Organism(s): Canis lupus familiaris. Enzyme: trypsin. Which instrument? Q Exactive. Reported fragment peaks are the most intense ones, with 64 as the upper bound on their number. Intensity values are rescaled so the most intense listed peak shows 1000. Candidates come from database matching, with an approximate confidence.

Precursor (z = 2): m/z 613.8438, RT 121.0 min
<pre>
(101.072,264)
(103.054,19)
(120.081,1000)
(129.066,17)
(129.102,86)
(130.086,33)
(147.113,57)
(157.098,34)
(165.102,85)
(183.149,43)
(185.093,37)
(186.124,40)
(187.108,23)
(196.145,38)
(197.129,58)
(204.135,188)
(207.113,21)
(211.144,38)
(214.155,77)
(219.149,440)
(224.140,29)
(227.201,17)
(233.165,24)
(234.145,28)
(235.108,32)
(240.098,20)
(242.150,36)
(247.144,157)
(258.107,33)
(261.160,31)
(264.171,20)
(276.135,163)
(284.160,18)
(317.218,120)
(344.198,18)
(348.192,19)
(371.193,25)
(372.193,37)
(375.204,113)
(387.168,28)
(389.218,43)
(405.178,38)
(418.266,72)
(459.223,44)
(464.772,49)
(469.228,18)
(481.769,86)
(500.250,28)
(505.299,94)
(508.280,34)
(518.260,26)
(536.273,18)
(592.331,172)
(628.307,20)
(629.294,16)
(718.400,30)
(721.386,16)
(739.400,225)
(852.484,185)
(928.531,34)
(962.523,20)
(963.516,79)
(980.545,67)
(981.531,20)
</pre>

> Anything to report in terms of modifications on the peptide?
No reportable modification.

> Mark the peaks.
147.113 = y1 +K | 204.135 = y2 +G | 317.218 = y3 +L | 418.266 = y4 +T | 505.299 = y5 +S | 592.331 = y6 +S | 739.400 = y7 +F | 852.484 = y8 +L | 980.545 = y9 +Q | 247.144 = b2 +VF | 375.204 = b3 +Q | 129.102 = y1-H2O | 130.086 = y1-NH3 | 186.124 = y2-H2O | 187.108 = y2-NH3 | 721.386 = y7-H2O | 962.523 = y9-H2O | 963.516 = y9-NH3 | 481.769 = y9-H2O++ | 219.149 = a2 | 207.113 = int FS-CO | 214.155 = int QL-CO | 233.165 = int LF-CO | 235.108 = int FS | 242.150 = int QL | 261.160 = int LF | 276.135 = int FQ | 348.192 = int LFS | 389.218 = int FQL | 101.072 = imm Q | 120.081 = imm F

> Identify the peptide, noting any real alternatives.
VFQLFSSTLGK
Estimated confidence: 99%

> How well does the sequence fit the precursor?
Against the calculated m/z of 613.8426, the error is +1.9 ppm.

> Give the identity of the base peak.
m/z 120.081 is due to imm F, that is, the immonium ion of phenylalanine.

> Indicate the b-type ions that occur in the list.
b2 and b3.